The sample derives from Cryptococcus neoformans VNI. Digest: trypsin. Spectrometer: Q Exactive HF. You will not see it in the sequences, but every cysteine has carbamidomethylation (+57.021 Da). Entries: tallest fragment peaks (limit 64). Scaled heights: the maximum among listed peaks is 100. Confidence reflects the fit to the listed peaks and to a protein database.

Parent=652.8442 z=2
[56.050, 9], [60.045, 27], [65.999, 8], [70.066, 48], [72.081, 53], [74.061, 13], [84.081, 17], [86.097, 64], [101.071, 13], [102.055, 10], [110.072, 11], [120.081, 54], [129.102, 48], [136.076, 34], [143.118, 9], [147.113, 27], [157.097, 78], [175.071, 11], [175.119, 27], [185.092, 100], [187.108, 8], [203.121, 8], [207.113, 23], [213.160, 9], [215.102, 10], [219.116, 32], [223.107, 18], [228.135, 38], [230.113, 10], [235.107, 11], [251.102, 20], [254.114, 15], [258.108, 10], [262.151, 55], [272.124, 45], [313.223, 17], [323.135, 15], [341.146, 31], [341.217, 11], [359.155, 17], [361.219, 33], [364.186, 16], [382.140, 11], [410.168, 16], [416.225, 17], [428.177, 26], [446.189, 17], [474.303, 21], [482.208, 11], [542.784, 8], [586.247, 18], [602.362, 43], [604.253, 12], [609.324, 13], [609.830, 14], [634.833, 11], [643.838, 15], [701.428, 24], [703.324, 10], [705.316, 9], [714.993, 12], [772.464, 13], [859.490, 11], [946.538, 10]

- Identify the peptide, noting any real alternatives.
    SPSSSSAVQLVSR, 99%

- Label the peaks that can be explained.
  b2 at 185.09, a2 at 157.10, Imm-L/I at 86.10, y2 at 262.15, Imm-V at 72.08, Imm-P at 70.07, b3 at 272.12, y5 at 602.36, internal VQ at 228.14, y3 at 361.22, b4-H2O at 341.15, y1 at 175.12, a1 at 60.05, b5-H2O at 428.18, y6 at 701.43, y4 at 474.30, b7-H2O at 586.25, b4 at 359.16, b5 at 446.19, p-H2O^2 at 643.84, b3-H2O at 254.11, y12^2 isotope at 609.83, y7 at 772.46, y12^2 at 609.32, Imm-Q at 101.07, b7 at 604.25, internal SS at 175.07, internal VQL at 341.22, y8 at 859.49, y9 at 946.54, b8 at 703.32, internal LV at 213.16, internal VS at 187.11

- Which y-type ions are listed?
  y1, y2, y3, y4, y5, y6, y7, y8, y9 and y12.